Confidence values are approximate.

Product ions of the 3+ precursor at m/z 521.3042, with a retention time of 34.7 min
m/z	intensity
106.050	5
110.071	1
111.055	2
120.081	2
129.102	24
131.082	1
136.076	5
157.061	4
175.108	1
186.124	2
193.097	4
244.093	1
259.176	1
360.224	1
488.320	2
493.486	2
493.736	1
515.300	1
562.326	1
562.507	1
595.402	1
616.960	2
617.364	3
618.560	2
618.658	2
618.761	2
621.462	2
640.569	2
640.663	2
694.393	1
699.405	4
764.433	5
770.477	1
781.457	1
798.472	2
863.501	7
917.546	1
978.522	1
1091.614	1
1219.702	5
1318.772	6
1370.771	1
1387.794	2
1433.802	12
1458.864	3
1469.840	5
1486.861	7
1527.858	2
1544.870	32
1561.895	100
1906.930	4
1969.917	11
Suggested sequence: KDVKIDVFEKGKVG
Probability correct: 0.99
Modifications: none
Calculated monoisotopic mass: 1560.8875 Da
Mass error: +2.1 ppm
Backbone bonds with an ion: 12 of 13
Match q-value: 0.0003
Order not fixed by the main ion series: G11-K12
Interpreted peaks:
- 1561.895: precursor
- 1433.802: y13
- 1486.861: b13
- 863.501: y8
- 1318.772: y12
- 764.433: y7
- 1469.840: b13-NH3
- 1219.702: y11
- 699.405: b6
- 617.364: y6
- 1458.864: a13
- 488.320: y5
- 120.081: Imm-F
- 798.472: b7
- 1387.794: b12
- 515.300: precursor-H2O+++
- 694.393: b12++
- 978.522: y9
- 360.224: y4
- 770.477: a7
- 175.108: y2
- 1091.614: y10
- 781.457: b7-NH3
- 1370.771: b12-NH3

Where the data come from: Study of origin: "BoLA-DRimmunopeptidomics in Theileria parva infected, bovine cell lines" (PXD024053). Taxon: Bos taurus. The experiment did not involve protease digestion of the sample.